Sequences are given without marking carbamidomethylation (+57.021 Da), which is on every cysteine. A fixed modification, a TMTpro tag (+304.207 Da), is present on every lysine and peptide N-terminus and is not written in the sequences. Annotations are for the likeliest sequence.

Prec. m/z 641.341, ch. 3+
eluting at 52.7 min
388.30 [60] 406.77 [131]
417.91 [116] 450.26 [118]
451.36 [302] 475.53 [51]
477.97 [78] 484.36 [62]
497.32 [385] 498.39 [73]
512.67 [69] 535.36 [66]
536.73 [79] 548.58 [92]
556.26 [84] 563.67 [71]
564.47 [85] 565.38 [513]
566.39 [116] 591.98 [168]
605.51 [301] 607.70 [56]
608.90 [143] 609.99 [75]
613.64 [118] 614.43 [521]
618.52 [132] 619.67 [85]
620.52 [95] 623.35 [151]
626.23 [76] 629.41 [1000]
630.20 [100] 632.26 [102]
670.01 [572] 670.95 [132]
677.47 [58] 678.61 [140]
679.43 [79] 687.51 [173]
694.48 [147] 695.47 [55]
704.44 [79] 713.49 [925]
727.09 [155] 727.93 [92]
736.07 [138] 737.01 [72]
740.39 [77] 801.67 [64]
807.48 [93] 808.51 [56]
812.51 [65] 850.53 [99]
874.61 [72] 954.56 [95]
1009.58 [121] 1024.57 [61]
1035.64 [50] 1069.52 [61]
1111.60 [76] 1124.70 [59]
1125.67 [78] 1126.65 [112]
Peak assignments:
451.36: y(1)
736.07: y(10)^2+
954.56: b(5)
477.97: b(5)^2+
1069.52: b(6)
535.36: b(6)^2+
1126.65: b(7)
614.43: b(8)^2+
677.47: y(3)-H2O
694.48: b(3)-H2O
670.01: b(9)-H2O^2+
605.51: b(8)-H2O^2+ or y(8)^2+
Call: FM(+15.99)IELDGTEN(+0.98)K
Chance of being right: 40%
Close rivals: FM(+15.99)IELDGTENK picked at isotope +1 (10%)
The extra dalton could be deamidation or an isotope peak.

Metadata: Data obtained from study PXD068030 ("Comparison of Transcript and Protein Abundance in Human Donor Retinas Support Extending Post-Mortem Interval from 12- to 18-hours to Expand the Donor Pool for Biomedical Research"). This sample is of Homo sapiens origin. Sample details: material: retina (macular punch inferior to fovea); mixed in multiplex: post-mortem interval 12 h and 18 h, 7 donors; fraction: high pH fraction 26% acetonitrile. The proteins had been digested by trypsin. Mass spectrometer: Orbitrap Eclipse. Fragmentation method: CID. Fragment masses are of low resolution, good to about 0.5 m/z.